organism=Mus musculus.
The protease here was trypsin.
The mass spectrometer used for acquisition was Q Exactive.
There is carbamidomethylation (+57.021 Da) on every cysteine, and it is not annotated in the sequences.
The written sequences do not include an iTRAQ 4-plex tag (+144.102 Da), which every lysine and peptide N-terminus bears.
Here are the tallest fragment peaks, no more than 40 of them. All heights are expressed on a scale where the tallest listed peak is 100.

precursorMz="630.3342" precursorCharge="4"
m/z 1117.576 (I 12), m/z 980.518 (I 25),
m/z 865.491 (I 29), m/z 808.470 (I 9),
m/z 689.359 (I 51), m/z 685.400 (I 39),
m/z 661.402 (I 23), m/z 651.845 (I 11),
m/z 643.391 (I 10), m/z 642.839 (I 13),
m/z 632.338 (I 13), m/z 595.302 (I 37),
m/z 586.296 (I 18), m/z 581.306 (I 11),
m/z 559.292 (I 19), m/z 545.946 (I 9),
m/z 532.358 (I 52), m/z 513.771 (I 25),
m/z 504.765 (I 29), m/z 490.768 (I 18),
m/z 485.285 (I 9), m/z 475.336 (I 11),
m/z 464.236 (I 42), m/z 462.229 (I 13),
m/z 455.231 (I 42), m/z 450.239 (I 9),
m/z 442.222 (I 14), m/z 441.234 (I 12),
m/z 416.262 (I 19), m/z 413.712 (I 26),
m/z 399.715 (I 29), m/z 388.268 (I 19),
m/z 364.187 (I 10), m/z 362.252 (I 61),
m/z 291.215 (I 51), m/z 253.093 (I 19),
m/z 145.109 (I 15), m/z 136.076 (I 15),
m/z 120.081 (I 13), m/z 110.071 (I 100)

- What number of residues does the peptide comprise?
  21 amino acid residues.

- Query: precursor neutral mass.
  The value is 2517.308 Da, the product of (m/z − 1.00728) and 4.

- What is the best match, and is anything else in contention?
  TGISEGHTVYIVHDGFEGLAK
ID confidence: very strong, 99%

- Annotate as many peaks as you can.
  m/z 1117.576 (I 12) [y9], m/z 980.518 (I 25) [y8],
m/z 865.491 (I 29) [y7], m/z 808.470 (I 9) [y6],
m/z 689.359 (I 51) [b6], m/z 685.400 (I 39) [none],
m/z 661.402 (I 23) [y5], m/z 651.845 (I 11) [b11^2],
m/z 643.391 (I 10) [y5-18], m/z 642.839 (I 13) [b11-18^2],
m/z 632.338 (I 13) [b5], m/z 595.302 (I 37) [b10^2],
m/z 586.296 (I 18) [b10-18^2], m/z 581.306 (I 11) [none],
m/z 559.292 (I 19) [y9^2], m/z 545.946 (I 9) [none],
m/z 532.358 (I 52) [y4], m/z 513.771 (I 25) [b9^2],
m/z 504.765 (I 29) [b9-18^2], m/z 490.768 (I 18) [none],
m/z 485.285 (I 9) [b4-18], m/z 475.336 (I 11) [y3],
m/z 464.236 (I 42) [b8^2], m/z 462.229 (I 13) [none],
m/z 455.231 (I 42) [b8-18^2], m/z 450.239 (I 9) [none],
m/z 442.222 (I 14) [none], m/z 441.234 (I 12) [none],
m/z 416.262 (I 19) [b3], m/z 413.712 (I 26) [b7^2],
m/z 399.715 (I 29) [none], m/z 388.268 (I 19) [a3],
m/z 364.187 (I 10) [internal TVY], m/z 362.252 (I 61) [y2],
m/z 291.215 (I 51) [y1], m/z 253.093 (I 19) [internal HD],
m/z 145.109 (I 15) [whole tag], m/z 136.076 (I 15) [immonium Y],
m/z 120.081 (I 13) [immonium F], m/z 110.071 (I 100) [immonium H]

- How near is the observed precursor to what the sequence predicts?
  Theory gives m/z 630.3350; the error is then -1.2 ppm.

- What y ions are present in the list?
  y1, y2, y3, y4, y5, y6, y7, y8 and y9.

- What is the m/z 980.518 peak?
  The ion observed at m/z 980.518 is y8. It represents the last 8 residues (DGFEGLAK), charge 1+.

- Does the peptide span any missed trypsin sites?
  No missed sites.